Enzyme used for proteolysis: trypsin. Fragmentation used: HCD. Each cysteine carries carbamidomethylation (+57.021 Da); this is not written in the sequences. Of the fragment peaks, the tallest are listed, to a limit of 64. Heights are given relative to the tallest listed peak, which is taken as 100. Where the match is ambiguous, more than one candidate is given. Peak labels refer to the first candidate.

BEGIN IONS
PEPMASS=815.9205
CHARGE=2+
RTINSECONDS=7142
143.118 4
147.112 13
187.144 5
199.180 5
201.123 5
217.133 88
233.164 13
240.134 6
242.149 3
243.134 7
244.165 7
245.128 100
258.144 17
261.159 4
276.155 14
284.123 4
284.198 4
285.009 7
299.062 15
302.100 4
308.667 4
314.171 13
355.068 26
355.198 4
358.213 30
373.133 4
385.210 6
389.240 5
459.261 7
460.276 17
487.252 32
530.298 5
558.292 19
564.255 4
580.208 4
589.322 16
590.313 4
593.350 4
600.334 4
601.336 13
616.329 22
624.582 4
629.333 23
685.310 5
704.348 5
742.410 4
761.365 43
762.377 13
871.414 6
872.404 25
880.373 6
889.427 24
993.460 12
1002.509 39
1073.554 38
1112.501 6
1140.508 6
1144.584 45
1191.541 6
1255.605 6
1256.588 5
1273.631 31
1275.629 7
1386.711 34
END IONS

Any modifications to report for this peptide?
No, nothing to report.

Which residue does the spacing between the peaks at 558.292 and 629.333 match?
Here the gap is 71.041, a match for alanine (A) with its residue mass of 71.037.

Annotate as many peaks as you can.
147.112 is y(1), 276.155 is y(2), 389.240 is y(3), 460.276 is y(4), 589.322 is y(5), 704.348 is y(6), 761.365 is y(7), 889.427 is y(8), 1002.509 is y(9), 1073.554 is y(10), 1144.584 is y(11), 1273.631 is y(12), 1386.711 is y(13), 245.128 is b(2), 358.213 is b(3), 487.252 is b(4), 558.292 is b(5), 629.333 is b(6), 742.410 is b(7), 258.144 is y(2)-H2O, 871.414 is y(8)-H2O, 872.404 is y(8)-NH3, 1255.605 is y(12)-H2O, 1256.588 is y(12)-NH3, 217.133 is a(2), 459.261 is a(4), 530.298 is a(5), 601.336 is a(6), 233.164 is internal-FL-CO, 242.149 is internal-LQ, 243.134 is internal-LE, 261.159 is internal-FL, 302.100 is internal-GDE, 314.171 is internal-LEA, 373.133 is internal-GDEA, 385.210 is internal-LEAA

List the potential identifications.
PFLEAALQGDEALEK, secure

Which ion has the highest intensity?
m/z 245.128 represents b(2), namely the first 2 residues (PF), charge 1+.

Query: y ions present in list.
y1, y2, y3, y4, y5, y6, y7, y8, y9, y10, y11, y12 and y13.

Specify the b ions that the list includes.
b2, b3, b4, b5, b6 and b7.